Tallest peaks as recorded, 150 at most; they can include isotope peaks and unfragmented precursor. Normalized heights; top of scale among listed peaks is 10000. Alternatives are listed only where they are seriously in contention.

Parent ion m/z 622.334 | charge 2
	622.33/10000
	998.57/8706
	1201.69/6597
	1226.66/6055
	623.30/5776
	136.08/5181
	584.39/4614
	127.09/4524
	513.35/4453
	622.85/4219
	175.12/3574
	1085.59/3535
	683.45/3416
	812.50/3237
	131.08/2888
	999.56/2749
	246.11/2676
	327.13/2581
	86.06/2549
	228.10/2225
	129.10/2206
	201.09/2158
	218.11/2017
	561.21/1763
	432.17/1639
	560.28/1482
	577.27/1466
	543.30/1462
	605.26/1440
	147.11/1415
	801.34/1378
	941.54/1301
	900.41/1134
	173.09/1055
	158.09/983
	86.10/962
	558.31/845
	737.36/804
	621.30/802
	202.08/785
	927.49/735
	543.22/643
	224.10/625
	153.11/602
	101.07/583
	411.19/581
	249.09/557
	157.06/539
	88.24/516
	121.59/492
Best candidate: [+57.0215]-TSGEEVAPLKR
Assignment confidence: 0.90
Modified residues: carbamidomethylation on the N-terminus
Elemental formula: C52H90N16O19
Bond coverage: 8 of 10
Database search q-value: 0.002
Precursor neutral mass: 1242.653 Da
Order not fixed by the main ion series: P8-K10
Marked peaks: 175.12: y1; 513.35: y4; 584.39: y5; 683.45: y6; 812.50: y7; 941.54: y8; 998.57: y9; 1085.59: y10; 543.30: y10^2; 246.11: b2; 432.17: b4; 561.21: b5; 158.09: y1-NH3; 228.10: b2-H2O; 131.08: a1; 218.11: a2; 86.10: imm. L/I

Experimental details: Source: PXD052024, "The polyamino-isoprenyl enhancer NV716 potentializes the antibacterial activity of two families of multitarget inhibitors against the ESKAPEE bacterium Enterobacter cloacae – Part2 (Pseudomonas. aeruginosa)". Sample origin: Pseudomonas aeruginosa BWHPSA046. Conditions of this sample: strain: PAO1; material: total cell lysate; extract: streptavidin enrichment of desthiobiotin-clicked proteins. Proteins were cut into peptides with trypsin. Instrument for these spectra: Q Exactive Plus. Note that fragments of known charge are reported as if singly charged.